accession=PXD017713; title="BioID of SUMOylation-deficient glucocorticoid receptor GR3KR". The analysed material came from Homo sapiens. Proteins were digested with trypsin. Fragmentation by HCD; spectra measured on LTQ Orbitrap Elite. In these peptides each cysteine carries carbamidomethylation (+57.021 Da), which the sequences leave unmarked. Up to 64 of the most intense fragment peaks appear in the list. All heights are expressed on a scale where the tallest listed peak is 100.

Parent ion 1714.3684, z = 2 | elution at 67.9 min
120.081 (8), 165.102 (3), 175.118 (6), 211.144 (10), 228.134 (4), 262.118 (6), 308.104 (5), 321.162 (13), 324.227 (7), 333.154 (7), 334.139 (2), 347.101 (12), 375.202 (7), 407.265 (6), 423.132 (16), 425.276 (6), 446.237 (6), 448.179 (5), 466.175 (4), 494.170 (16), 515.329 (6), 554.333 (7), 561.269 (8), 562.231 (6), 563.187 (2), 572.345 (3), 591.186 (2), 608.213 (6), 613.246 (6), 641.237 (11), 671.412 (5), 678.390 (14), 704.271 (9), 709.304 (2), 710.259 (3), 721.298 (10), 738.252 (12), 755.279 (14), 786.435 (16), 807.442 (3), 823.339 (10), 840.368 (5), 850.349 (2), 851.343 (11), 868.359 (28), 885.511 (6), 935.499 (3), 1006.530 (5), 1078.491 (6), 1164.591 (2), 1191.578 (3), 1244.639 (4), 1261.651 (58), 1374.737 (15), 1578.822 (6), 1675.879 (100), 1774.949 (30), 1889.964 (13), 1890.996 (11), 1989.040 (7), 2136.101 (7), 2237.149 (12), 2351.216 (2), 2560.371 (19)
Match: FCDAFNIPLITFVDVPGFLPGTAQEYGGIIR (confidence 99%)
Modifications: only the fixed ones
Formula: C161H239N37O44S
Calculated monoisotopic mass: 3426.7322 Da
Precursor mass error: -2.9 ppm
Explained intensity: 81%
Backbone bonds with an ion: 23 of 30
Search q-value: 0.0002
Source protein: Propionyl-CoA carboxylase beta chain, mitochondrial (PCCB, P05166)
Residues: 380-410
Taxon: Homo sapiens
Order not fixed by the main ion series: F1-C2, P8-L9, G17-F18, G21-T22, G27-I30
Peak labels: y1+ at 175.12, y5+ at 515.33, y6+ at 678.39, y7+ at 807.44, y8+ at 935.50, y9+ at 1006.53, y11+ at 1164.59, y12+ at 1261.65, y13+ at 1374.74, y15+ at 1578.82, y16+ at 1675.88, y17+ at 1774.95, y18+ at 1889.96, y19+ at 1989.04, y20+ at 2136.10, y21+ at 2237.15, y24+ at 2560.37, b2+ at 308.10, b3+ at 423.13, b4+ at 494.17, b5+ at 641.24, b6+ at 755.28, b7+ at 868.36, b9+ at 1078.49, b10+ at 1191.58, b6-NH3+ at 738.25, b7-H2O+ at 850.35, b7-NH3+ at 851.34, a4+ at 466.18, a5+ at 613.25, a7+ at 840.37, internal IP at 211.14, internal NI at 228.13, internal FN at 262.12, internal IPL at 324.23, internal AFN at 333.15, internal DAF at 334.14, internal CDA at 347.10, internal FNI at 375.20, internal PLIT at 425.28, internal AFNI at 446.24, internal DAFN at 448.18, internal PLITF at 572.35, internal PLITFV at 671.41, F immonium at 120.08